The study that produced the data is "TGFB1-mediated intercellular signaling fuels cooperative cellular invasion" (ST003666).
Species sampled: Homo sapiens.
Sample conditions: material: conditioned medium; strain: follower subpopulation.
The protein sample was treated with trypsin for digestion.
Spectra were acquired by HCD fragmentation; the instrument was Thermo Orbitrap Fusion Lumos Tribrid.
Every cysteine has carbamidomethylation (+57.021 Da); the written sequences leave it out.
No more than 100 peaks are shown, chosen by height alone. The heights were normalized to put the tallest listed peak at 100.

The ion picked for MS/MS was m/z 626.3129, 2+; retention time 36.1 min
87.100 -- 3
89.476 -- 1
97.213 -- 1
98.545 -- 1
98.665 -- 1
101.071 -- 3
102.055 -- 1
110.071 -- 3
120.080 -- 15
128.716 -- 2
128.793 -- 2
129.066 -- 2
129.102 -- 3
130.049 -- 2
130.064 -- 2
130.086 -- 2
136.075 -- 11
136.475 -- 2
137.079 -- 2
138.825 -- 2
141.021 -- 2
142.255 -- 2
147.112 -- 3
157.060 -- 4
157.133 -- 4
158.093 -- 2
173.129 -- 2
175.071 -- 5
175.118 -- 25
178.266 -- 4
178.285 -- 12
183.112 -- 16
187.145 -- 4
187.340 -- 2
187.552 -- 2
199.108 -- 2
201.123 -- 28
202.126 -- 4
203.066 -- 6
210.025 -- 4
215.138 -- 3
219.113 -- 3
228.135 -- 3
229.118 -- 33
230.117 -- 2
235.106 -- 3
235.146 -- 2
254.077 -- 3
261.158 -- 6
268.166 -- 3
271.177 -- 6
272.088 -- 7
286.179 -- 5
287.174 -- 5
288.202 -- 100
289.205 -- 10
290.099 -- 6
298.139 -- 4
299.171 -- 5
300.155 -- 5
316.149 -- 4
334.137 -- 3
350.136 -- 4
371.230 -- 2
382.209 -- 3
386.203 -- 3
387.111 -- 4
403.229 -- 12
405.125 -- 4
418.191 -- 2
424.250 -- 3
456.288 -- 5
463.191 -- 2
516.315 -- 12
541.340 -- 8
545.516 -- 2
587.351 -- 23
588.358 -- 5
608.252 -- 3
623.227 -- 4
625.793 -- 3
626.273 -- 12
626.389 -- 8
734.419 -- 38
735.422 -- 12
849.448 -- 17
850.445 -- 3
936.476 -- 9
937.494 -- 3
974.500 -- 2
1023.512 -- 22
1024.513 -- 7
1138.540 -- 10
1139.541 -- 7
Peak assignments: 120.080: Imm-F, 157.060: SS-18 internal, 158.093: y1-17, 175.071: SS internal, 175.118: y1, 201.123: a2, 202.126: a2 isotope, 203.066: DS internal, 219.113: FA internal, 229.118: b2, 271.177: y2-17, 272.088: DSS-18 internal, 288.202: y2, 289.205: y2 isotope, 290.099: DSS internal, 298.139: b3-18, 300.155: ALD internal, 316.149: b3, 334.137: DFA internal, 350.136: SDF internal, 386.203: y3-17, 403.229: y3, 405.125: DSSD internal, 516.315: y4, 587.351: y5, 588.358: y5 isotope, 734.419: y6, 735.422: y6 isotope, 849.448: y7, 850.445: y7 isotope, 936.476: y8, 1023.512: y9, 1024.513: y9 isotope, 1138.540: y10, 1139.541: y10 isotope
Match: IDSSDFALDIR
Certainty: very high
Mass error: -2.4 ppm; Explained intensity: 68%; Neutral mass: 1250.611 Da; Termini: one end was not made by the enzyme